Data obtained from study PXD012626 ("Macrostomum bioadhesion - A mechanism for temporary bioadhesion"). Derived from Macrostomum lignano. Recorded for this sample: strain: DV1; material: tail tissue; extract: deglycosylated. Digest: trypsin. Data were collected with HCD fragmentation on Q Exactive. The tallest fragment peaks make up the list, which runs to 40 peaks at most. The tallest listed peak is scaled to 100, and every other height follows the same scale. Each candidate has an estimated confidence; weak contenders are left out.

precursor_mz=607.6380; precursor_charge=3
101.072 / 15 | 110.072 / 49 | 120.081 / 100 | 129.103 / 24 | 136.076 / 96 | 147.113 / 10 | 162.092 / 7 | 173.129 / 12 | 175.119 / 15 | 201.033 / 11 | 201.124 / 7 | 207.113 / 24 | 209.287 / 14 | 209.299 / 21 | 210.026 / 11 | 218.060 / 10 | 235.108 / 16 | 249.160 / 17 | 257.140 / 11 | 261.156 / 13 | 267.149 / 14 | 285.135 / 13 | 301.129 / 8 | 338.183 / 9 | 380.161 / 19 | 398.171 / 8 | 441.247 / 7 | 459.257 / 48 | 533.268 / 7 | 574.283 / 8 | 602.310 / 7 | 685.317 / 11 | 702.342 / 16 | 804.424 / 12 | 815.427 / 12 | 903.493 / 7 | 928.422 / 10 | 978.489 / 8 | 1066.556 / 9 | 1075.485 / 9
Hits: {"GC(+57.02)TVTVHYVGTLTNGNK": "99%"}
Mods: carbamidomethylation on C2
Calculated monoisotopic mass: 1819.8887 Da
Precursor mass error: +1.9 ppm
Explained intensity: 35%
From protein: peptidylprolyl isomerase (BOX15_Mlig028979g1, A0A267F7U4)
Position in protein: 20-36
Protein's organism: Macrostomum lignano
Observed mass: 1819.892 Da
Order taken from the database: G1-C2, T3-V6, G10-L12, T13-G15
Interpreted peaks: 147.113 = y1, 261.156 = y2, 533.268 = y5, 804.424 = y8, 903.493 = y9, 1066.556 = y10, 602.310 = y11²⁺, 218.060 = b2, 129.103 = y1-H2O, 338.183 = internal-TVH, 110.072 = imm H, 136.076 = imm Y